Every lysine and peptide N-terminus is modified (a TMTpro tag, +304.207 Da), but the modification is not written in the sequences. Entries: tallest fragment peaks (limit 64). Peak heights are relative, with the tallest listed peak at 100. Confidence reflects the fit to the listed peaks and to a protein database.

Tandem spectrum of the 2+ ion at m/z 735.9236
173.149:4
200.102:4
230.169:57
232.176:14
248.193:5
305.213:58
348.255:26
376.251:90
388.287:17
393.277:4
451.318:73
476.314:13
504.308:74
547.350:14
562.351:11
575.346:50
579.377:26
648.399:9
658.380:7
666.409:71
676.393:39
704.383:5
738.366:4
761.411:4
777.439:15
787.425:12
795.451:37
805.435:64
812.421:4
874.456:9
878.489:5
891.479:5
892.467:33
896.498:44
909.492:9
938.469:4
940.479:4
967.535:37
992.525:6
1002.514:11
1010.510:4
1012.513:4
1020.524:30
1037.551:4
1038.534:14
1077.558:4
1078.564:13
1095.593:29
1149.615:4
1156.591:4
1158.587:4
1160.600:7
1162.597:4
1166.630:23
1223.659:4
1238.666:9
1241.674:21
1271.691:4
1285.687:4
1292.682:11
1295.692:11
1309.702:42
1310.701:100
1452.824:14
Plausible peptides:
  AQATESQK 0.99
Mods: only the fixed ones | Formula: C50[13C]14H109N13[15N]4O21 | Matched intensity: 68% | Cleavages seen: 7 of 7 | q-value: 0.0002 | From protein: LIM domain and actin-binding protein 1 (Lima1, Q9ERG0) | Neutral mass: 1469.833 Da | Order taken from the database: none
Assignments: [(200.102, "internal QA"), (305.213, "whole tag"), (348.255, "a1"), (376.251, "b1"), (451.318, "y1"), (476.314, "a2"), (504.308, "b2"), (547.350, "a3"), (562.351, "y2-NH3"), (575.346, "b3"), (579.377, "y2"), (648.399, "y3-H2O"), (658.380, "b4-H2O"), (666.409, "y3"), (676.393, "b4"), (777.439, "y4-H2O"), (787.425, "b5-H2O"), (795.451, "y4"), (805.435, "b5"), (874.456, "b6-H2O"), (878.489, "y5-H2O"), (892.467, "b6"), (896.498, "y5"), (967.535, "y6"), (992.525, "a7"), (1002.514, "b7-H2O"), (1020.524, "b7"), (1078.564, "y7-NH3"), (1095.593, "y7")]

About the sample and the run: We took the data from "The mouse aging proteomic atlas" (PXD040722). The sample was obtained from Mus musculus. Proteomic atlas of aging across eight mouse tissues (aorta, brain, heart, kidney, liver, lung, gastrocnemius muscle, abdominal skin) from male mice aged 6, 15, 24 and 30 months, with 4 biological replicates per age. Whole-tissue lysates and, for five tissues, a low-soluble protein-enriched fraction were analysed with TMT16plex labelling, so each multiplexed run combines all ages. Experimental condition: strain: C57BL/6J; genotype: wild type; mixed in run: ages 6, 15, 24 and 30 months. Enzyme: trypsin. MS instrument: Orbitrap Fusion Lumos.